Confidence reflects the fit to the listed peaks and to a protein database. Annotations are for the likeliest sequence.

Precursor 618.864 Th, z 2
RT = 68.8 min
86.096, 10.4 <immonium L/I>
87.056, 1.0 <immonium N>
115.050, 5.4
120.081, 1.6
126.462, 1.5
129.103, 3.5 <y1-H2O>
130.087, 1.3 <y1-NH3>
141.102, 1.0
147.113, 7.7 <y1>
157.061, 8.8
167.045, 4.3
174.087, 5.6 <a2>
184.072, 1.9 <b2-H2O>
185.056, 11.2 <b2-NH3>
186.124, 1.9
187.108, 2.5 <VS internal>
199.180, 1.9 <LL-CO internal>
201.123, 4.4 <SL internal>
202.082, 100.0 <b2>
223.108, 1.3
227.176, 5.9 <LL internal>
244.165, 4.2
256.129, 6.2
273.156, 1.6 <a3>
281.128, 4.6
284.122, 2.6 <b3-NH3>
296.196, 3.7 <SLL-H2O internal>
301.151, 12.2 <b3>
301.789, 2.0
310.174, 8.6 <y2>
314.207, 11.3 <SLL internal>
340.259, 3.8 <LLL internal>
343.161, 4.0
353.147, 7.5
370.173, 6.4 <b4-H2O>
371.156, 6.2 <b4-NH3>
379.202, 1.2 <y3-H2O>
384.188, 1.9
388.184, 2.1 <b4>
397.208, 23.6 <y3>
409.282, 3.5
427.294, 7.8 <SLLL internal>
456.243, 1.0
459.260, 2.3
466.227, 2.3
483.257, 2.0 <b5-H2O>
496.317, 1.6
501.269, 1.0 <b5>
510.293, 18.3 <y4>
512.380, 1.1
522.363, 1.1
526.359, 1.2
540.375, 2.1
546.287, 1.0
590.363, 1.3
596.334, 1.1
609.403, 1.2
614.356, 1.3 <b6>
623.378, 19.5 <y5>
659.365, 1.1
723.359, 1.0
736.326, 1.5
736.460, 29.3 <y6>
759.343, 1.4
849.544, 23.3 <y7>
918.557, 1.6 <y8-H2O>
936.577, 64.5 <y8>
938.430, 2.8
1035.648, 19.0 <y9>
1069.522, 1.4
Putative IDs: {"SNVSLLLLSYK": "high"}
Mods: none
Elemental formula: C57H97N13O17
Theoretical neutral mass: 1235.7125 Da
Intensity explained: 83%
Bond coverage: 9 of 10
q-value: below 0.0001
Protein match: tyrosinase (SMACR_01459, A0A8S8ZTB1)
Residues: 315-325
Taxon: Sordaria macrospora
Measured neutral mass: 1235.713 Da

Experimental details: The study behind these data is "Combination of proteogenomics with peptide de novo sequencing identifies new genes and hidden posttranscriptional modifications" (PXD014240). Organism of origin: Sordaria macrospora. Sample conditions: strain: R19027 (wild type); genotype: wild type; genome: PRJNA391581; material: mycelium; time: 7 days; medium: BMM liquid medium; method: trypsin digestion, pH 8. Proteins were subjected to digestion with trypsin.